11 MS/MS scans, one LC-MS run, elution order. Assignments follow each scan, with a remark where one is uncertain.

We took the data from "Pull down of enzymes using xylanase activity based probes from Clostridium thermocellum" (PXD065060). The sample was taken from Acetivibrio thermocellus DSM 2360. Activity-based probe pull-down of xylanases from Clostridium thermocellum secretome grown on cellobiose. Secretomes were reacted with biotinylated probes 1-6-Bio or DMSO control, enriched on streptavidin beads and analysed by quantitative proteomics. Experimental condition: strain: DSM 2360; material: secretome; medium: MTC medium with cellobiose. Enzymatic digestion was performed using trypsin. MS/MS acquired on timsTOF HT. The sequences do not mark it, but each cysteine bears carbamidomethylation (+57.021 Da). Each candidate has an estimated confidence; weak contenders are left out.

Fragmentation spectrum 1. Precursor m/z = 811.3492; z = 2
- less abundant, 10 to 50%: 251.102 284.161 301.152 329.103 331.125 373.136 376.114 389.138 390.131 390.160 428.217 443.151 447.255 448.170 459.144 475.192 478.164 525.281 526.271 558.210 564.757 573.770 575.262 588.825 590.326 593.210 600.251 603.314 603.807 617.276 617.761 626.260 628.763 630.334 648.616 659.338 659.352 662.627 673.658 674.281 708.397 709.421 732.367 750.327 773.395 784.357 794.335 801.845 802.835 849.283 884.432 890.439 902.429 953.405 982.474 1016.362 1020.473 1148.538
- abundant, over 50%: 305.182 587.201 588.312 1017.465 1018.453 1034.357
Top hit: EN(-nh3)YSQDENAPWASK
Match probability: 0.60
Close rivals: ENYSQ(-nh3)DENAPWASK [0.10]
Positional isomers that this scan does not fully resolve.
Measured neutral mass: 1620.684 Da
Labelled peaks for the leading candidate: y_3 = 305.182 | y_5 = 588.312 | y_6 = 659.352 | y_7 = 773.395 | y_8 = 902.429 | y_9 = 1017.465 | b_3 = 390.131 | b_7 = 849.283 | b_9 = 1034.357 | y_8-H2O = 884.432 | y_10-NH3^2+ = 564.757 | b_4-H2O = 459.144 | b_5-H2O = 587.201 | b_9-H2O = 1016.362 | p-NH3^2+ = 802.835 | int(SQD) = 331.125 | int(QDE) = 373.136

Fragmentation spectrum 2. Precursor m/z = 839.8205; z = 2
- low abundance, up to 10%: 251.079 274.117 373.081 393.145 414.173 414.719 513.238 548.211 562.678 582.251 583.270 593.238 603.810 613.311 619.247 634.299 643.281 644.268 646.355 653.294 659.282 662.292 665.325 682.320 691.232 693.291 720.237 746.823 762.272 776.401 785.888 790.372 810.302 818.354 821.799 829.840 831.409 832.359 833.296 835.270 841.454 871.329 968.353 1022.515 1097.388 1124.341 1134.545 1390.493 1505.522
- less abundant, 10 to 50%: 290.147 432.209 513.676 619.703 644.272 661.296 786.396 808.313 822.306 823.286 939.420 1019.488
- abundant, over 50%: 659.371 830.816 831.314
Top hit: LFYNDYNEYEDR plus a calcium ion in place of two protons (+37.947 Da), site not determined
Match probability: 0.40
Measured neutral mass: 1677.626 Da
Labelled peaks: y_2 = 290.147 | y_4 = 582.251 | b_5 = 691.232 | b_7 = 968.353 | b_8 = 1097.388 | y_5-H2O = 693.291 | y_6-NH3 = 808.313 | y_8-NH3 = 1124.341 | y_8-NH3^2+ = 562.678 | y_9-NH3^2+ = 619.703 | p-H2O^2+ = 830.816 | p-NH3^2+ = 831.314

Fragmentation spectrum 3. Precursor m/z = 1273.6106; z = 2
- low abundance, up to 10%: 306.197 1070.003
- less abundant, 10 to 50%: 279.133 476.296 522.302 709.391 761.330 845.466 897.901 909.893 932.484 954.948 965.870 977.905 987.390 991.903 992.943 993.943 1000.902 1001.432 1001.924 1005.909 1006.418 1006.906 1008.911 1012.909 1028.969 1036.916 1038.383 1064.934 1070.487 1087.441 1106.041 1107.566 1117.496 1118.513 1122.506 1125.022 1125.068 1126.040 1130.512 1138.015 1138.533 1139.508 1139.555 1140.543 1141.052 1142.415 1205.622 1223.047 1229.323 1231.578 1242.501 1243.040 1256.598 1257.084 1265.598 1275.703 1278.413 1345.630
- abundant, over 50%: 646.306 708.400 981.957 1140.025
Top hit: GHTLIWHNQNPSWLTN(deam)GNWNR
Match probability: 0.35
Measured neutral mass: 2545.207 Da
Labelled peaks: y_5 = 646.306 | y_6 = 761.330 | y_11 = 1345.630 | y_18^2+ = 1126.040 | b_5 = 522.302

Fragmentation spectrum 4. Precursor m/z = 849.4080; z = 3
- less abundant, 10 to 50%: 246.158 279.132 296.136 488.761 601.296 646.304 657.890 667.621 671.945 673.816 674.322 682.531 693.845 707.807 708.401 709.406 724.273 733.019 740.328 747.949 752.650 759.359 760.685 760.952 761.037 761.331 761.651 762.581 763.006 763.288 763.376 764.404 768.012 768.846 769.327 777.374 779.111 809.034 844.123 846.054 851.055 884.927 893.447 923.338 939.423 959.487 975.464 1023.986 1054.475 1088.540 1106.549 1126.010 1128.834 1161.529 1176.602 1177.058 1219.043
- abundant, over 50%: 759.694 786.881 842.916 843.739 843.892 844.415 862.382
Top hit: GHTLIWHNQNPSWLTN(deam)GNWNR
Match probability: 0.90
PTMs: deamidation on N16
Intensity explained: 27%
Bonds covered: 8 of 20
Measured neutral mass: 2545.202 Da
Labelled peaks: y_5 = 646.304 | y_6 = 761.331 | y_7 = 862.382 | y_8 = 975.464 | y_9 = 1161.529 | b_3 = 296.136 | b_8 = 959.487 | b_10^2+ = 601.296 | b_14^2+ = 842.916 | b_15^2+ = 893.447 | b_13-H2O^2+ = 777.374 | b_15-NH3^2+ = 884.927 | p-NH3^3+ = 843.739

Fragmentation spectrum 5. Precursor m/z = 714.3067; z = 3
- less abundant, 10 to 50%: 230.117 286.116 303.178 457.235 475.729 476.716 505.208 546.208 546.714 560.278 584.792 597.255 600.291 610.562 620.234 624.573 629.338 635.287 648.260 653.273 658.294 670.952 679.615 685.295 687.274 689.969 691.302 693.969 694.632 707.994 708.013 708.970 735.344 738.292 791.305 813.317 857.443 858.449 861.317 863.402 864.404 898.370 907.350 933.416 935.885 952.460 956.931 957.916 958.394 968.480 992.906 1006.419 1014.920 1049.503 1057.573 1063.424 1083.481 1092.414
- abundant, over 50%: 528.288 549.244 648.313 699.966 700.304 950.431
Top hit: DNFQDN(deam)GNWVSQSVMDQR
Match probability: 0.65
Close rivals: DNFQDNGN(deam)WVSQSVMDQR [0.20]; DNFQDNGNWVSQSVMDQR selected as M+1 [0.05]
Measured neutral mass: 2139.898 Da
Labelled peaks for the leading candidate: y_2 = 303.178 | y_4 = 549.244 | y_5 = 648.313 | y_6 = 735.344 | y_7 = 863.402 | y_8 = 950.431 | y_9 = 1049.503 | b_4 = 505.208 | b_5 = 620.234 | b_9 = 1092.414 | y_8-NH3 = 933.416 | y_7 isotope = 864.404

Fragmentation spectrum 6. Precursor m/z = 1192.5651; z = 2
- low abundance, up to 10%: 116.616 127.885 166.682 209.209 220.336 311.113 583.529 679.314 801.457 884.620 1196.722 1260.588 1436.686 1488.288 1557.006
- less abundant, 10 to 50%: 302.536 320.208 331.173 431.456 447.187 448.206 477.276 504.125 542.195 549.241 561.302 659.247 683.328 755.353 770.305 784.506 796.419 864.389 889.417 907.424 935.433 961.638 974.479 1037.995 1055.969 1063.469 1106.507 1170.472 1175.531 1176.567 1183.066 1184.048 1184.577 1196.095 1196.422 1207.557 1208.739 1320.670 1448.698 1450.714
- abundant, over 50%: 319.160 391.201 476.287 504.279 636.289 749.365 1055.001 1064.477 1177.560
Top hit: YINIGCDVQITELDISTEN(deam)GK selected as M+1
Match probability: 0.85
PTMs: deamidation on N19
Intensity explained: 52%
Bonds covered: 13 of 20
Measured neutral mass: 2383.116 Da (M+1 peak)
Labelled peaks: y_3 = 319.160 | y_4 = 448.206 | y_5 = 549.241 | y_6 = 636.289 | y_7 = 749.365 | y_8 = 864.389 | y_10 = 1106.507 | y_11 = 1207.557 | y_12 = 1320.670 | y_13 = 1448.698 | b_3 = 391.201 | b_4 = 504.279 | b_5 = 561.302 | b_8 = 935.433 | b_9 = 1063.469 | b_10 = 1176.567 | b_11-NH3 = 1260.588 | a_4 = 476.287 | a_8 = 907.424 | p-H2O^2+ = 1183.066 | b_9 isotope = 1064.477 | b_10 isotope = 1177.560

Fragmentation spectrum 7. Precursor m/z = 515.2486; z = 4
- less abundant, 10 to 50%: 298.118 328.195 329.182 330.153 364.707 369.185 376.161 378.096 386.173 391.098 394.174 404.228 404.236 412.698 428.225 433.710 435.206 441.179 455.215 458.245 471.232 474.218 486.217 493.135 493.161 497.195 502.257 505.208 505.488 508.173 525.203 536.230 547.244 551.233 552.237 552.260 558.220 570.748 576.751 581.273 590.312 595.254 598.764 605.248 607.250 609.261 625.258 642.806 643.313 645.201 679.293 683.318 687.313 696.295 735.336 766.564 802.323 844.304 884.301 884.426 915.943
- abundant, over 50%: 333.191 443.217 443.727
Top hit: no confident match
Measured neutral mass: 2056.965 Da

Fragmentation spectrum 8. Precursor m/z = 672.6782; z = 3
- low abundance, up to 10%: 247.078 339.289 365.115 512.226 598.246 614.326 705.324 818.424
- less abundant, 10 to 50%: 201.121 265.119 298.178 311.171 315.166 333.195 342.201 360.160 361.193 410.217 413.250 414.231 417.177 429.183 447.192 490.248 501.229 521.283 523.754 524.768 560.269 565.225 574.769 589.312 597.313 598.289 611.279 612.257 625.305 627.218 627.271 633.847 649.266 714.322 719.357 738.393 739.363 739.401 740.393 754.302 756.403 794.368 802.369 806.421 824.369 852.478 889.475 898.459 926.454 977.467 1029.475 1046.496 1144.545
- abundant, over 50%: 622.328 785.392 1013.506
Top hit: INTQWLLTS(-h2o)GTTEANAWK
Match probability: 0.30
Measured neutral mass: 2015.013 Da
Labelled peaks: y_2 = 333.195 | y_5 = 589.312 | y_9 = 977.467 | y_10 = 1046.496 | y_10^2+ = 523.754 | b_6 = 756.403 | y_7-NH3 = 802.369 | y_10-NH3 = 1029.475 | b_3-H2O = 311.171 | b_5-H2O = 625.305 | b_6-H2O = 738.393 | b_7-NH3 = 852.478

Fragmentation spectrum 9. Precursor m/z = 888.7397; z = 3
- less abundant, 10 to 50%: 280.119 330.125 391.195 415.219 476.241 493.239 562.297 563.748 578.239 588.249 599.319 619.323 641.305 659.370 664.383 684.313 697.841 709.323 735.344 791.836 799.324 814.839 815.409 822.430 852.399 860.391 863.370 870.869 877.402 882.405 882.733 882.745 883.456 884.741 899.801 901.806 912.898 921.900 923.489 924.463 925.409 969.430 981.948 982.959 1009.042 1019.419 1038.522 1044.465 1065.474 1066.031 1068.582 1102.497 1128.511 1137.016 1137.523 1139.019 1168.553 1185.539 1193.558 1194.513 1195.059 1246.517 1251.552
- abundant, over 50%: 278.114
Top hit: YNIFYLMHGGGENENTIFSN(deam)DVK selected as M+1
Match probability: 0.55
Measured neutral mass: 2663.197 Da (M+1 peak)
Labelled peaks: y_4 = 476.241 | y_8 = 924.463 | y_9 = 1038.522 | y_11^2+ = 641.305 | y_17^2+ = 925.409 | y_18^2+ = 981.948 | y_20^2+ = 1137.016 | y_21^2+ = 1193.558 | b_2 = 278.114 | b_3 = 391.195 | y_20-NH3^2+ = 1128.511 | b_5-NH3 = 684.313 | b_8-NH3 = 1065.474 | p-H2O^3+ = 882.405 | p-NH3^3+ = 882.733 | p-H2O^3+ isotope = 882.745 | y_20^2+ isotope = 1137.523

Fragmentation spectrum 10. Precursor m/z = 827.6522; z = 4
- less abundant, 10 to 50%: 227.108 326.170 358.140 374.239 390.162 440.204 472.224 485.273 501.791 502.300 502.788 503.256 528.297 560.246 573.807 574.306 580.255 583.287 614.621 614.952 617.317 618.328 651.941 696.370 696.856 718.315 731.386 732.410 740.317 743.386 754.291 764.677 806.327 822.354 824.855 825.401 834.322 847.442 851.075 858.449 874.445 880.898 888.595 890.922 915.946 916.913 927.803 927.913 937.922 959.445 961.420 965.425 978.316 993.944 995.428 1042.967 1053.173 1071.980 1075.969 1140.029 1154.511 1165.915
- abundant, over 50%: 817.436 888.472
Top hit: GVPIDGVGFQCHFIN(deam)GMSPEYLASIDQNIK
Match probability: 0.45
Measured neutral mass: 3306.580 Da
Labelled peaks: y_3 = 374.239 | y_4 = 502.300 | y_5 = 617.317 | y_7 = 817.436 | y_8 = 888.472 | y_16^2+ = 890.922 | b_18^2+ = 959.445 | y_4-NH3 = 485.273 | y_10-H2O^2+ = 573.807 | y_10-NH3^2+ = 574.306 | int(PID) = 326.170 | int(PEY) = 390.162

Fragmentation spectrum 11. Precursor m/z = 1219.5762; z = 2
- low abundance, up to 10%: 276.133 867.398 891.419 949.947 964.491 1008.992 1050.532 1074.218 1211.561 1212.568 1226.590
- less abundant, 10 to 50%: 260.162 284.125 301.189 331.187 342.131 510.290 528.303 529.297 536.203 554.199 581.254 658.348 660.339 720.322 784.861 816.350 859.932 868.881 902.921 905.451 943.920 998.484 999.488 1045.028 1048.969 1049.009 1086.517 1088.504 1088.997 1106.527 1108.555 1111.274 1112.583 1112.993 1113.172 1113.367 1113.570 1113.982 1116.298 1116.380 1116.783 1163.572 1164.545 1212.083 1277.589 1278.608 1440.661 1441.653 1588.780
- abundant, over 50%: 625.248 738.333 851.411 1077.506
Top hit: (+26)-EADPDALLFYNDYNIEDLGPK
Match probability: 0.90
PTMs: an acetaldehyde adduct on the N-terminus
Intensity explained: 50%
Bonds covered: 12 of 20
Measured neutral mass: 2437.138 Da
Labelled peaks: y_3 = 301.189 | y_5 = 529.297 | y_6 = 658.348 | y_10 = 1163.572 | y_11 = 1277.589 | y_12 = 1440.661 | y_18^2+ = 1049.009 | y_19^2+ = 1106.527 | b_3 = 342.131 | b_5 = 554.199 | b_6 = 625.248 | b_7 = 738.333 | b_8 = 851.411 | b_9 = 998.484 | b_5-H2O = 536.203 | b_7-H2O = 720.322 | int(ADP) = 284.125 | int(PDALL) = 510.290 | y_12 isotope = 1441.653